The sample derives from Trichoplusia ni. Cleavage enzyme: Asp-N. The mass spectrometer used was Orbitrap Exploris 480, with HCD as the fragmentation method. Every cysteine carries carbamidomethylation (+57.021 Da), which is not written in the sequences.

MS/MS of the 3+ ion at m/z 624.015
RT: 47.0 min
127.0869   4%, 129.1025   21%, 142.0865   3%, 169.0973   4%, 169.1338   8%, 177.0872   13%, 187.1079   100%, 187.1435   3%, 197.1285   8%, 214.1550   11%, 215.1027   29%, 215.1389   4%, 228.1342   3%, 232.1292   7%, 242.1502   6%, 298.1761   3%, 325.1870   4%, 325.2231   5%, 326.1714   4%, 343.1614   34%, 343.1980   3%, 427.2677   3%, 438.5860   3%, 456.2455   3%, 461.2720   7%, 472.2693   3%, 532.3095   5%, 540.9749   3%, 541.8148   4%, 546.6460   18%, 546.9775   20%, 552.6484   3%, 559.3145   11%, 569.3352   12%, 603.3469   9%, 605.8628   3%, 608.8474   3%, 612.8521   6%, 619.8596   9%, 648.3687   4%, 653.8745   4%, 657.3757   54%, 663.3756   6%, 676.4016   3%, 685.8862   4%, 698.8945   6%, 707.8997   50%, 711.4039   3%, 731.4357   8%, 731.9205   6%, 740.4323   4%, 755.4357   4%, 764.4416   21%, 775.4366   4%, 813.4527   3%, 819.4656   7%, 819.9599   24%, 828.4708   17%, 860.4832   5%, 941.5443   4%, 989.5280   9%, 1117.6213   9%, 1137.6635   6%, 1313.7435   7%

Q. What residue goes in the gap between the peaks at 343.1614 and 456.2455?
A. The difference is 113.0841, which corresponds to leucine or isoleucine (L/I), residue mass 113.0841.

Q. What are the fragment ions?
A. 177.09 = y2; 461.27 = y5; 532.31 = y6; 603.35 = y7; 731.44 = y8; 860.48 = y9; 989.53 = y10; 1117.62 = y11; 559.31 = y11^2; 608.85 = y12^2; 1313.74 = y13; 657.38 = y13^2; 707.90 = y14^2; 764.44 = y15^2; 828.47 = y16^2; 552.65 = y16^3; 215.10 = b2; 343.16 = b3; 456.25 = b4; 648.37 = y13-18^2; 698.89 = y14-18^2; 755.44 = y15-18^2; 819.47 = y16-18^2; 819.96 = y16-17^2; 187.11 = a2; 169.13 = internal PV-28; 187.14 = internal IT-28; 197.13 = internal PV; 214.16 = internal QI-28; 215.14 = internal IT; 228.13 = internal VQ; 242.15 = internal QI; 298.18 = internal TPV; 325.19 = internal QIT-18; 325.22 = internal PVK; 343.20 = internal QIT; 711.40 = internal PVKEEK

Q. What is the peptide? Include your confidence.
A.
1. DVQITPVKEEKAAKGVSA, 0.99